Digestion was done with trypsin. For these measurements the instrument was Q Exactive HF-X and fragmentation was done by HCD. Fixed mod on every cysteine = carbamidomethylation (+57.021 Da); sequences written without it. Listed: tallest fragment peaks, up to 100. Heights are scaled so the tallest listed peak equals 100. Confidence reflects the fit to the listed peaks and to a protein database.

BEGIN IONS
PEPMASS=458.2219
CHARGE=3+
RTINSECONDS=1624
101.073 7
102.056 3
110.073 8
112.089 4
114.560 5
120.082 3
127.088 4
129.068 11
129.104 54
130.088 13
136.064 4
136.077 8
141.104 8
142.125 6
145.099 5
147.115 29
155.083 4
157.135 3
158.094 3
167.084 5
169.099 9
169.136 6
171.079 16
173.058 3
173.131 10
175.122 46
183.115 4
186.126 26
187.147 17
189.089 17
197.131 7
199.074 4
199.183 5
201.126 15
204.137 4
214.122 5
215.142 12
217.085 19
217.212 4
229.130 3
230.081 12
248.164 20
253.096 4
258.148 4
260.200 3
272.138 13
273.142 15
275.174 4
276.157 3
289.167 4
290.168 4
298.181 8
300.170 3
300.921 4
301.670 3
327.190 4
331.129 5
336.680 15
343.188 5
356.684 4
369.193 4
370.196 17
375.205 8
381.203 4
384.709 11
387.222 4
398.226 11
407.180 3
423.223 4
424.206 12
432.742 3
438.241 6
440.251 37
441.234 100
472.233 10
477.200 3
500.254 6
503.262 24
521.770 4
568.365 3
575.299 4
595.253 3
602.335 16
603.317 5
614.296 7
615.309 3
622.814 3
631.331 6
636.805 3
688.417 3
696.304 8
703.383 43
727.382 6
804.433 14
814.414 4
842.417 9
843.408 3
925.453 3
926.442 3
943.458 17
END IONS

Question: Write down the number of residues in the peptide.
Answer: It contains 12 residues.

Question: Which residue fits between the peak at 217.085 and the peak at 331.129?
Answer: The distance between the peaks is 114.044, which fits the residue mass of asparagine (N), 114.043.

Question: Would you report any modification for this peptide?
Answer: Nope.

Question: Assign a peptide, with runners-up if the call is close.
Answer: TDNVTDINHDTK (0.99)

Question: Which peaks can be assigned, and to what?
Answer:
147.115: y1
248.164: y2
500.254: y4
614.296: y5
727.382: y6
842.417: y7
943.458: y8
472.233: y8 2+
521.770: y9 2+
217.085: b2
331.129: b3
129.104: y1-H2O
130.088: y1-NH3
925.453: y8-H2O
926.442: y8-NH3
199.074: b2-H2O
189.089: a2
110.073: imm(H)

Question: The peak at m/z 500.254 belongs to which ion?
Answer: The peak at m/z 500.254 is y4: the last 4 residues (HDTK), charge 1+.

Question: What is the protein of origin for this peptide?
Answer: NADH:ubiquinone reductase (non-electrogenic) (CKN69_03465, A0A2R7ZTK3, Carnobacterium divergens), residues 80 to 91; it is shared, with other genes numbering 1.

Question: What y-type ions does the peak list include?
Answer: y1, y2, y4, y5, y6, y7, y8 and y9.

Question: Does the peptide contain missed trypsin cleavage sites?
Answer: Zero.